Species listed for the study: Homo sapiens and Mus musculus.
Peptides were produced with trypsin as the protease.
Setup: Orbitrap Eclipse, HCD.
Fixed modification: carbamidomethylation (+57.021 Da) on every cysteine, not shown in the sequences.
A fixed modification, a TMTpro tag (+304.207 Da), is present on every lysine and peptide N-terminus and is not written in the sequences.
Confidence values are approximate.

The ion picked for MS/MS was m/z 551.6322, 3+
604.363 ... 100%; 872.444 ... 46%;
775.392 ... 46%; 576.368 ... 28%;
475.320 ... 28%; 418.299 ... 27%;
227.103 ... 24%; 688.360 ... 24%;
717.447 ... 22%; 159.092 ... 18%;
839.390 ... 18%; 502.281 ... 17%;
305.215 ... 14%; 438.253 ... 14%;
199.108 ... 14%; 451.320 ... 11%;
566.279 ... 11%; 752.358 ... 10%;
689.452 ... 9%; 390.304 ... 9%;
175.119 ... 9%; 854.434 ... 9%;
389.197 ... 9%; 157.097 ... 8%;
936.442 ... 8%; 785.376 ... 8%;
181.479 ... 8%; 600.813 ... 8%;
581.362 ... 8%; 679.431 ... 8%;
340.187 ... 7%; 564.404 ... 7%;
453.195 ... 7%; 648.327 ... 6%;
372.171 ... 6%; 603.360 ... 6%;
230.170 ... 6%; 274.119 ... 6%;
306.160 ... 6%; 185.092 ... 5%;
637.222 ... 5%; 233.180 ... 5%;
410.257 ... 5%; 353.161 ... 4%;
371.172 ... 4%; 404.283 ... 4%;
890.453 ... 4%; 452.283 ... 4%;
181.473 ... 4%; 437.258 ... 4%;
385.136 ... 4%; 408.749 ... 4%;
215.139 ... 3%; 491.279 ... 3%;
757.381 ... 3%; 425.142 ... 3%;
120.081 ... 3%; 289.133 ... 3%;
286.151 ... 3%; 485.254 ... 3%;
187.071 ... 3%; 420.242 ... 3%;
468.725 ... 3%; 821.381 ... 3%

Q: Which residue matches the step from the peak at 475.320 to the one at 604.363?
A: Here the gap is 129.043, a match for glutamate (E) with its residue mass of 129.043.

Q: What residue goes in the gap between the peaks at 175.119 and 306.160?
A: A gap of 131.041 fits methionine (M), residue mass 131.040.

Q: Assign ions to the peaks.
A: 175.119 = y(1), 306.160 = y(2), 453.195 = y(3), 227.103 = y(3)++, 566.279 = y(4), 752.358 = y(5), 839.390 = y(6), 936.442 = y(7), 468.725 = y(7)++, 418.299 = b(1), 475.320 = b(2), 604.363 = b(3), 717.447 = b(4), 289.133 = y(2)-NH3, 389.197 = y(3)-CH4SO, 502.281 = y(4)-CH4SO, 688.360 = y(5)-CH4SO, 775.392 = y(6)-CH4SO, 821.381 = y(6)-H2O, 872.444 = y(7)-CH4SO, 390.304 = a(1), 576.368 = a(3), 689.452 = a(4), 157.097 = PS-CO internal, 185.092 = PS internal, 187.071 = GE internal, 274.119 = SW internal, 340.187 = ELP internal, 353.161 = PSW-H2O internal, 371.172 = PSW internal, 159.092 = W immonium, 305.215 = whole tag

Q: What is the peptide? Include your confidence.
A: LGELPSWIM[+15.9949]MR
Confidence in the match: 0.98